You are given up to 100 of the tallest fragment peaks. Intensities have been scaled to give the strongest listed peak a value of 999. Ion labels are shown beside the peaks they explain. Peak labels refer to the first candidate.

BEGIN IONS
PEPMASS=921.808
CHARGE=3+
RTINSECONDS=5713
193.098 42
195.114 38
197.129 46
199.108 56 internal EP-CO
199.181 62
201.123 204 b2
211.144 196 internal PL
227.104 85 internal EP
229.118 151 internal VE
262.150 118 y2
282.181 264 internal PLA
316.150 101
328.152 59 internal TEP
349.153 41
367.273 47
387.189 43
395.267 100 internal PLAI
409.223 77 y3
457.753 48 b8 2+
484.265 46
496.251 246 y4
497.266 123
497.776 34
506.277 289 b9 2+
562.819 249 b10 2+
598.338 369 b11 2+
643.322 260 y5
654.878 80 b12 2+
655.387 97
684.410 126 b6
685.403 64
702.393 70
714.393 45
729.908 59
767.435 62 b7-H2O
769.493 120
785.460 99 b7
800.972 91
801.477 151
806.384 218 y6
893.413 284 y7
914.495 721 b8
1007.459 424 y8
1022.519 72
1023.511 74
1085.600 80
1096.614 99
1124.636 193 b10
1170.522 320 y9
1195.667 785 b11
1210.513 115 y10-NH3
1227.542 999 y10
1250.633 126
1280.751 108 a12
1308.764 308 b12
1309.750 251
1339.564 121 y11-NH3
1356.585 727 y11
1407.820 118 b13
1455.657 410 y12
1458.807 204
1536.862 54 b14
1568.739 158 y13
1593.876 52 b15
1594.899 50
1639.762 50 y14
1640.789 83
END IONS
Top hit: VTRDVLTEPLAIVEGYNSYFSFSR - 99%
Monoisotopic mass: 2762.3915 Da; Cleavages seen: 18 of 23; Protein: DNA-(apurinic or apyrimidinic site) endonuclease 2 (Apex2, Q68G58); Organism: Mus musculus; Precursor neutral mass: 2762.402 Da

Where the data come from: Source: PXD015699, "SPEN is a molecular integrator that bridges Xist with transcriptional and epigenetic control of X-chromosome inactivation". The sample was prepared from Mus musculus. Peptides were produced with trypsin as the protease. MS instrument: Q Exactive HF-X | fragmentation: HCD.